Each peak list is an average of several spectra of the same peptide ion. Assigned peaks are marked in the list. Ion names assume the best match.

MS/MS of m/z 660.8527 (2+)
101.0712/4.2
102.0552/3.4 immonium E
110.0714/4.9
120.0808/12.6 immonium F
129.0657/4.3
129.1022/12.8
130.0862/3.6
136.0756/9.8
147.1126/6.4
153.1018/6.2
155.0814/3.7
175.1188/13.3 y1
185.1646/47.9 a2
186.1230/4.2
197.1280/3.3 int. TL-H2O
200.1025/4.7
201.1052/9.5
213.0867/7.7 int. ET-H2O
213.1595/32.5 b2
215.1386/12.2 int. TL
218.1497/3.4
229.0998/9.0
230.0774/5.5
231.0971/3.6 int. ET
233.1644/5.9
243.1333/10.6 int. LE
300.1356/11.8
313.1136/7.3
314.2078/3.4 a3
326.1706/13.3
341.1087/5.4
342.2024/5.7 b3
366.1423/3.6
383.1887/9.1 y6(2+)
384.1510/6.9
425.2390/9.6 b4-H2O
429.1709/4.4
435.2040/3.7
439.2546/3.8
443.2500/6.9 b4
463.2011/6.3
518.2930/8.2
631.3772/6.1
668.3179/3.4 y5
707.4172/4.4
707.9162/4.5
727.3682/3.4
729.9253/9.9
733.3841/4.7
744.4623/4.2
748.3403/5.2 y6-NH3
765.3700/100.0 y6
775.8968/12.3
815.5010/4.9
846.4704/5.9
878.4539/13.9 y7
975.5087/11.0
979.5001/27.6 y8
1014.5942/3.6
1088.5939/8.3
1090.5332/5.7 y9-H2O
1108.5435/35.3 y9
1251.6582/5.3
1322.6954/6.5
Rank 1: VLETLPNTMFR
Certainty: very strong, 99%
Mods: none | Intensity explained: 58% | Residues whose order the peaks leave open: V1-L2, N7-F10

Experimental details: The specimen is from Escherichia coli. Fragmentation mode: HCD.